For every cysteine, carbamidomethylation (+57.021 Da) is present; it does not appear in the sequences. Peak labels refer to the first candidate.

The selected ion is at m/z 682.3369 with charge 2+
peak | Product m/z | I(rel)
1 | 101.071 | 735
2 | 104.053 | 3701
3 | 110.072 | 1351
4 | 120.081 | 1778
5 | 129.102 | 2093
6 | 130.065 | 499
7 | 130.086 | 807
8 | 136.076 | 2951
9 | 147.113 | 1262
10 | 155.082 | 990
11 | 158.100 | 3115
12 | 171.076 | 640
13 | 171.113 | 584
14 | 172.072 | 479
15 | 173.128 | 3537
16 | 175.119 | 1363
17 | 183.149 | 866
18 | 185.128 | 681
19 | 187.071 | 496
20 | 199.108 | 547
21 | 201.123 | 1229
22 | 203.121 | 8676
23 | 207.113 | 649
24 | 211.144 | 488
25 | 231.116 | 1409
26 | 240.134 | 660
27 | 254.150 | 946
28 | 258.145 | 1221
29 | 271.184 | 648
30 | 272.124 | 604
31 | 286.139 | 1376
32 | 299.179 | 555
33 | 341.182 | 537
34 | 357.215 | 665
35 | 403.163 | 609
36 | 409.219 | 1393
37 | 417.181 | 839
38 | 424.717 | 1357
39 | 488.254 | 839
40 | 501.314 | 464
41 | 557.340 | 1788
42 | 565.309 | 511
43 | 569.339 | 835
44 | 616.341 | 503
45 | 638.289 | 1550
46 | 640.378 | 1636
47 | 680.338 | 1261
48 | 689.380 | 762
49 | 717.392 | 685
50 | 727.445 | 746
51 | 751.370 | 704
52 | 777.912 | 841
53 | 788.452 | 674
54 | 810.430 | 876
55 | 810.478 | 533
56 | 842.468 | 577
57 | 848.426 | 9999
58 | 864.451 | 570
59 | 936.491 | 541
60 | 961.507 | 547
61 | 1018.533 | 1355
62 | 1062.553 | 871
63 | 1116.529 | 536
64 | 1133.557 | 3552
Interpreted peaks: 104.05 = imm. M, 120.08 = imm. F, 171.11 = int. GL, 175.12 = y1, 183.15 = int. LP-CO, 203.12 = a2, 211.14 = int. LP, 231.12 = b2, 272.12 = int. VDG, 286.14 = int. DGL, 403.16 = b4, 409.22 = y3, 424.72 = y7++, 638.29 = y5, 751.37 = y6, 848.43 = y7, 961.51 = y8, 1018.53 = y9, 1116.53 = y10-NH3, 1133.56 = y10
Peptide call: MVDGLPINDFSR (high)
Modified residues: none
Calculated mass: 1362.6602 Da
Precursor error: -0.7 ppm
Explained intensity: 49%
Cleavages seen: 8 of 11
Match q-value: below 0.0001
Protein: Malate dehydrogenase (LOC127355049, A0A8C4GJ15)
Position in protein: 299-310
Protein's organism: Dicentrarchus labrax
Precursor neutral mass: 1362.659 Da
Stretches of unproven order: M1-V2, N8-D9, F10-S11

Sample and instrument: Material from Dicentrarchus labrax was analysed. The proteins underwent trypsin digestion. Data were collected on Q Exactive.